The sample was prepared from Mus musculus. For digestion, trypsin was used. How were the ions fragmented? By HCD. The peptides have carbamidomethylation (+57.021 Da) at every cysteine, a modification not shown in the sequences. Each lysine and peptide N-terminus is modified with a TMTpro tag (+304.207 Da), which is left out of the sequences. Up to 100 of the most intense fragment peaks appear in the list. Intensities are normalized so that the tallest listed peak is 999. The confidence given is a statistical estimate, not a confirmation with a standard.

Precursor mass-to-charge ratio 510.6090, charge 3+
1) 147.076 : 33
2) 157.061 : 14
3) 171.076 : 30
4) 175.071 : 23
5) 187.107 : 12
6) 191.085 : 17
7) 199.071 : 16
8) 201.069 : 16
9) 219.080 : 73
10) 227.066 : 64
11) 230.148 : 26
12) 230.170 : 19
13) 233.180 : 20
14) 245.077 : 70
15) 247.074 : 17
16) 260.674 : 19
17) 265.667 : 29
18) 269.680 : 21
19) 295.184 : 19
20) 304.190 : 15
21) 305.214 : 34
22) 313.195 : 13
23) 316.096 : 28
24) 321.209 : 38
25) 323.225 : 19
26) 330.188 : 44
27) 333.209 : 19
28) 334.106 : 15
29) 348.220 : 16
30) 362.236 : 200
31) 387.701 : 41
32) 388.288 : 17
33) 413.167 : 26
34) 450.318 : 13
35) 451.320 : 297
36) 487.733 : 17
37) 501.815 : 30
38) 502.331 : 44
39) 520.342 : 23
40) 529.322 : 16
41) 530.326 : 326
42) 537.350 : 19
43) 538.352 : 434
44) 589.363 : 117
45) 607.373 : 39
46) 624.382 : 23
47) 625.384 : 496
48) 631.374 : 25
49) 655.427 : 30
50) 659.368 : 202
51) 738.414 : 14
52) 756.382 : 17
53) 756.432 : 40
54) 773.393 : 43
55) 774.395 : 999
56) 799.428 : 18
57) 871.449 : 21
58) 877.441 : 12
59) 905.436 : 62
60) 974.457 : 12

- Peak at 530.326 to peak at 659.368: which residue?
  The interval measures 129.042 and matches glutamate (E), residue mass 129.043.

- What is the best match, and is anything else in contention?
  GPAEDMSSK (near certain)

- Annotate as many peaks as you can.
  451.320 = y1 | 538.352 = y2 | 269.680 = y2 2+ | 625.384 = y3 | 313.195 = y3 2+ | 756.432 = y4 | 871.449 = y5 | 362.236 = b1 | 530.326 = b3 | 659.368 = b4 | 774.395 = b5 | 905.436 = b6 | 520.342 = y2-H2O | 260.674 = y2-H2O 2+ | 607.373 = y3-H2O | 304.190 = y3-H2O 2+ | 738.414 = y4-H2O | 756.382 = b5-H2O | 974.457 = b7-H2O | 502.331 = a3 | 631.374 = a4 | 877.441 = a6 | 147.076 = int SS-CO | 157.061 = int SS-H2O | 175.071 = int SS | 191.085 = int MS-CO | 201.069 = int MS-H2O | 219.080 = int MS | 227.066 = int ED-H2O | 245.077 = int ED | 247.074 = int DM | 316.096 = int DMS-H2O | 334.106 = int DMS | 413.167 = int PAED | 305.214 = cleaved tag

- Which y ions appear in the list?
  y1, y2, y3, y4 and y5.

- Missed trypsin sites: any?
  Zero missed sites.

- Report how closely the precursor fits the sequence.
  The expected m/z is 510.6090, making the error 0.0 ppm.